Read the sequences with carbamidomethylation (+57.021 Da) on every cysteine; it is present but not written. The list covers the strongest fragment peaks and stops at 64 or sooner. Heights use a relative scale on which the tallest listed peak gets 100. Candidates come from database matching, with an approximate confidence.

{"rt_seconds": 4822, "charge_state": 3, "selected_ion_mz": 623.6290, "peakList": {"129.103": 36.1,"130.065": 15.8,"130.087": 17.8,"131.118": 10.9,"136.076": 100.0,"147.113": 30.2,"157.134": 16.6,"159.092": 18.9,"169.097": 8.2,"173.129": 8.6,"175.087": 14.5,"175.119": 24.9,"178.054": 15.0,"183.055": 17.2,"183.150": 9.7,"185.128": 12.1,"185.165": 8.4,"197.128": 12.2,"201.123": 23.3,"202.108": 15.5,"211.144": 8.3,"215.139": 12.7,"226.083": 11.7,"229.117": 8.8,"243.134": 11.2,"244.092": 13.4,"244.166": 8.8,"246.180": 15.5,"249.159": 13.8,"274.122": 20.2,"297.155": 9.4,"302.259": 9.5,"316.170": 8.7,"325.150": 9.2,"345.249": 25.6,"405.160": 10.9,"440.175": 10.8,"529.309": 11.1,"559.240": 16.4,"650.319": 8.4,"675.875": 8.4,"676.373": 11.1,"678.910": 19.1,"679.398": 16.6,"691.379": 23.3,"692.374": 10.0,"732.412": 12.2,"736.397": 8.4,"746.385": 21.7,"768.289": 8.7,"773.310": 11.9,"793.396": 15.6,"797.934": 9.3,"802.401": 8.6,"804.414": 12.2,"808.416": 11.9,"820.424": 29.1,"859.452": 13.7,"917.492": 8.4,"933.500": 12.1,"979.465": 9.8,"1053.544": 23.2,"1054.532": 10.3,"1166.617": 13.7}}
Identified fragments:
- y1-H2O, 129.103
- y1-NH3, 130.087
- imm. Y, 136.076
- y1, 147.113
- imm. W, 159.092
- y3^2, 173.129
- b2-H2O, 226.083
- b2, 244.092
- y2, 246.180
- b3-H2O, 325.150
- y3, 345.249
- b4-H2O, 440.175
- y6, 691.379
- b6, 773.310
- y7-H2O, 802.401
- y7, 820.424
- y8, 933.500
Candidate: ENVDWEYLEGAW(diox)VVK 85%
Modified residues: dioxidation on W12
Precursor error: +1.2 ppm
Matched intensity: 39%
Cleavages seen: 8 of 14
From protein: Adhesin domain-containing protein (Esi_0024_0144, D8LJ91)
Residues: 256-270
Precursor neutral mass: 1867.865 Da

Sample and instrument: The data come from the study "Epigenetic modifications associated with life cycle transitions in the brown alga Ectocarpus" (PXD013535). The sample derives from Ectocarpus siliculosus. Sample details: strain: Ec32; material: histones from isolated nuclei; extract: acid-extracted histones, SDS-PAGE gel band, protease digest. Proteolysis: trypsin. Which instrument and fragmentation? Q Exactive HF-X and HCD.